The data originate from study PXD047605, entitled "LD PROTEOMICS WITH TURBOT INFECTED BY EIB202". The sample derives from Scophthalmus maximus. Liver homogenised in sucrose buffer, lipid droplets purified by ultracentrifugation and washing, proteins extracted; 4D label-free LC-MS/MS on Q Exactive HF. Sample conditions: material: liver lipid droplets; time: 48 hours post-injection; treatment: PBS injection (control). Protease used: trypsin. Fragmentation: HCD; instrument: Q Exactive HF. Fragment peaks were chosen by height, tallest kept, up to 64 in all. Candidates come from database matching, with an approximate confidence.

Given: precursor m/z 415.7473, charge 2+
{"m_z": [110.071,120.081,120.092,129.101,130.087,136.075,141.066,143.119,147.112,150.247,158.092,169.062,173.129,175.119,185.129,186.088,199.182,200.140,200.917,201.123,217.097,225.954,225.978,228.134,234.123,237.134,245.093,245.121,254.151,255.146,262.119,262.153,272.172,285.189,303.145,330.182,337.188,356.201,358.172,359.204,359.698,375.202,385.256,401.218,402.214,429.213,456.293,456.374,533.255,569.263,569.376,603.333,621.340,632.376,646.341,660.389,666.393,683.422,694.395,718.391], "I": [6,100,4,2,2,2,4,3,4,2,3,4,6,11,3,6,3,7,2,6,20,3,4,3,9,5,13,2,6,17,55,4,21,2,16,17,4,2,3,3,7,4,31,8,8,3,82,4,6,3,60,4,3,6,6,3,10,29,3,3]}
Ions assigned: y1 175.119, y2 272.172, y3 385.256, y4 456.293, y5 569.376, y5²⁺ 285.189, y6 683.422, b2 262.119, b3 375.202, y1-NH3 158.092, y2-NH3 255.146, y6-NH3 666.393, b2-NH3 245.093, b3-NH3 358.172, b4-NH3 429.213, a2 234.123, int IA 185.129, int NI-CO 200.140, int NI 228.134, imm F 120.081
First choice: FNIALPR
Reliability: high
Runners-up: none close
Mods: none
Elemental formula: C39H63N11O9
Mass error: -1.2 ppm
Explained intensity: 70%
Bond coverage: 6 of 6
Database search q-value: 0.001
Protein: GDP-Man:Man(3)GlcNAc(2)-PP-Dol alpha-1,2-mannosyltransferase (alg11, A0A2U9AVT0)
Protein's organism: Scophthalmus maximus
Observed mass: 829.480 Da
Order not fixed by the main ion series: none